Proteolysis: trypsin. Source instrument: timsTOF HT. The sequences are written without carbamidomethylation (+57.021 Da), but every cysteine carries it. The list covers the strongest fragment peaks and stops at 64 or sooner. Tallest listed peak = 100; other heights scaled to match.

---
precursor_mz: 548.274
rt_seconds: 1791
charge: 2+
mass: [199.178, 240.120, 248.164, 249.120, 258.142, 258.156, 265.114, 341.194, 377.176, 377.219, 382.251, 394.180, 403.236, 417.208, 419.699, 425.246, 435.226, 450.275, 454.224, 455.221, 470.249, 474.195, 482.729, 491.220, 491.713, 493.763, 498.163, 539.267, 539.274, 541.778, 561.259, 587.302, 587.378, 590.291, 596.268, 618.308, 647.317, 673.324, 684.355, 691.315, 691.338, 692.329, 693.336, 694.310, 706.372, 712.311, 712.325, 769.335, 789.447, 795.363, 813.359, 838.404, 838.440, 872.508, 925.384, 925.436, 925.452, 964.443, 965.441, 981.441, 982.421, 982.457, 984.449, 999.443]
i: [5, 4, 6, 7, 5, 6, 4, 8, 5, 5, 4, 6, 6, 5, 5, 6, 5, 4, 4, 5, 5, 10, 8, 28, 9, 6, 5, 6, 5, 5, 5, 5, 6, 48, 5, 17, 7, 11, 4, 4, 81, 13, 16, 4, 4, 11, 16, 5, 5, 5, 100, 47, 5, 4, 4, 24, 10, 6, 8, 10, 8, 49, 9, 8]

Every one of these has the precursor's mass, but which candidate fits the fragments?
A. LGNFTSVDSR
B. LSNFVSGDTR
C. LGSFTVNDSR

The answer is C. Count the b and y ions that match: 3 for A, 1 for B and 9 for C.

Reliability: 99%
Fragment assignments: {"377.176": "y3", "491.220": "y4", "590.291": "y5", "691.338": "y6", "838.404": "y7", "419.699": "y7²⁺", "925.436": "y8", "982.457": "y9", "258.142": "b3", "474.195": "y4-NH3", "673.324": "y6-H2O", "454.224": "y8-H2O²⁺", "964.443": "y9-H2O", "965.441": "y9-NH3", "482.729": "y9-H2O²⁺", "539.267": "precursor-H2O²⁺", "435.226": "SFTV internal"}